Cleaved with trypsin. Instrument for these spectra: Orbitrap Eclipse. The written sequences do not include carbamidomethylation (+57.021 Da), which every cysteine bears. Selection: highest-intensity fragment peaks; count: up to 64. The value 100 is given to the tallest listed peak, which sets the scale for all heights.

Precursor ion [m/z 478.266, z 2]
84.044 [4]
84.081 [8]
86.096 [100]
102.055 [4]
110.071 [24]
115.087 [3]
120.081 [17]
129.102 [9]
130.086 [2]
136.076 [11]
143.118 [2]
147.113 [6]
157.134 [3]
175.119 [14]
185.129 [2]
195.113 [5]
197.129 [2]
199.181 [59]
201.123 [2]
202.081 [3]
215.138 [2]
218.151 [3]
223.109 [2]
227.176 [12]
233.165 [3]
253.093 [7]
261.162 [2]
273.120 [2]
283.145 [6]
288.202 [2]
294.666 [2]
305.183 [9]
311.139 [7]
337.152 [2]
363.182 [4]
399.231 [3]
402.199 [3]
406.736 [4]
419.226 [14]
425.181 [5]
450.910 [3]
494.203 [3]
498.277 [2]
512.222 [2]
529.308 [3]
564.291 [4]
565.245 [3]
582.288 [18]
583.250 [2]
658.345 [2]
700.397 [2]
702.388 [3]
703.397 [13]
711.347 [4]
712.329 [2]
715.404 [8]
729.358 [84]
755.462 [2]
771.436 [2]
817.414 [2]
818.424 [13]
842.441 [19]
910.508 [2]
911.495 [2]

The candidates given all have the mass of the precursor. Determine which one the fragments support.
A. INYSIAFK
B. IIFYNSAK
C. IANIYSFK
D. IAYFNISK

The answer is B. b and y ion matches: 2 for A, 8 for B, 3 for C and 3 for D.

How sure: 99%
Peak assignments:
84.081,immonium K-17
86.096,immonium L/I
120.081,immonium F
129.102,y1-18
130.086,y1-17
136.076,immonium Y
147.113,y1
199.181,a2
201.123,y2-17
202.081,int NS
218.151,y2
227.176,b2
233.165,int IF-28
261.162,int IF
273.120,int NSA
283.145,int FY-28
305.183,y3
311.139,int FY
402.199,y4-17
419.226,y4
425.181,int FYN
582.288,y5
711.347,y6-18
712.329,y6-17
729.358,y6
842.441,y7